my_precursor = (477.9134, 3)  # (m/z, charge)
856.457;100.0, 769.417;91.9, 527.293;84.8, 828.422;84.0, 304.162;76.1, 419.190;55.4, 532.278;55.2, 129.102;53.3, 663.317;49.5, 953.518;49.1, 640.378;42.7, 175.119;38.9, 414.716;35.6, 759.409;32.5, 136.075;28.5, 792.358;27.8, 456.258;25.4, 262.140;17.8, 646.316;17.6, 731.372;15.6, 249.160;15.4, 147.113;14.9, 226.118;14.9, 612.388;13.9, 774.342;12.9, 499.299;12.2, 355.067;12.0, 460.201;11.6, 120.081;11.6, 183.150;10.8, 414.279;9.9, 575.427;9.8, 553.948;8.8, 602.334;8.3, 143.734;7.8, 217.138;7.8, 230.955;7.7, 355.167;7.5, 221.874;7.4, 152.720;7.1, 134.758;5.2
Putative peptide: ARVEALEMLDER, high, 99%
Monoisotopic mass: 1430.7188 Da; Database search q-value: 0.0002; Neutral mass: 1430.718 Da; Residues the ladder does not order: A1-E4
Marked peaks: y1 at 175.119, y2 at 304.162, y3 at 419.190, y4 at 532.278, y5 at 663.317, y6 at 792.358, b4 at 456.258, b5 at 527.293, b6 at 640.378, b7 at 769.417, y6-H2O at 774.342, a5 at 499.299, a6 at 612.388

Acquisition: The study's record names Spodoptera frugiperda and Trichoplusia ni. The sample: strain: High Five; material: cells; extract: tryptic peptides, high pH reversed-phase prefractionated; method: MaxQuant Andromeda peak list, HCD FTMS. The protease used was trypsin. Charge deconvolution was applied to those fragments whose charge was readable.